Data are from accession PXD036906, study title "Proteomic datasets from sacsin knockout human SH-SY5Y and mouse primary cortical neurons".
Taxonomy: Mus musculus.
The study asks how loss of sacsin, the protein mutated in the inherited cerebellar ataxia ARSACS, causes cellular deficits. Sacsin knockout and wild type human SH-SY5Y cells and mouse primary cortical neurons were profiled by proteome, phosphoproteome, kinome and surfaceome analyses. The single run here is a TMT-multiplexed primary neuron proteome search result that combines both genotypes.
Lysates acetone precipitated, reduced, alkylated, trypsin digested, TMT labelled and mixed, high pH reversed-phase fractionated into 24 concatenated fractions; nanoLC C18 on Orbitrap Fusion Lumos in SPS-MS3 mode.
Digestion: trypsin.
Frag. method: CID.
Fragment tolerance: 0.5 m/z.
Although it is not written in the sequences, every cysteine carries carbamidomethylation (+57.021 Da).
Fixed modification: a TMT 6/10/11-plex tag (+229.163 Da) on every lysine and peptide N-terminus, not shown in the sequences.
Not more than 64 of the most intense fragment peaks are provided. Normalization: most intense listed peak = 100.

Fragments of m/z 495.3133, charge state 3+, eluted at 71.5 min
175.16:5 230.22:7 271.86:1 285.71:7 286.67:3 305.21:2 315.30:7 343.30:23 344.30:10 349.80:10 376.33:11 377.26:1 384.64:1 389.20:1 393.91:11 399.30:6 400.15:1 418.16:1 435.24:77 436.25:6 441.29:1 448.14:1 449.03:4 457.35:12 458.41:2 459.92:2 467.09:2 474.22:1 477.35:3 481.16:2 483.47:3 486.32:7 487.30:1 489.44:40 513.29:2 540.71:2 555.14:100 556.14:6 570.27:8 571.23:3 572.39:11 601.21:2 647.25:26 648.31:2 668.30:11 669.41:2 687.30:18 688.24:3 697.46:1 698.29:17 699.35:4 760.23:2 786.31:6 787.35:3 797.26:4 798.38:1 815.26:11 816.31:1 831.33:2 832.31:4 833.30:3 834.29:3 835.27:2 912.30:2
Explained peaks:
376.33  y1 +K
230.22  y2²⁺ +T[Dehydrated]
572.39  y3 +L
687.30  y4 +D
786.31  y5 +V
393.91  y5²⁺
570.27  b3 +NLL
698.29  b4 +Q
349.80  b4²⁺
797.26  b5 +V
399.30  b5²⁺
555.14  b8²⁺ +DLT[Dehydrated]
489.44  prec-H2O³⁺
377.26  y1 isotope
571.23  b3 isotope
688.24  y4 isotope
699.35  b4 isotope
787.35  y5 isotope
798.38  b5 isotope
Suggested sequence: NLLQVDLT[Dehydrated]K
Match confidence: fairly confident
Mods: dehydration on T8
Intensity explained: 49%
Bonds covered: 6 of 8
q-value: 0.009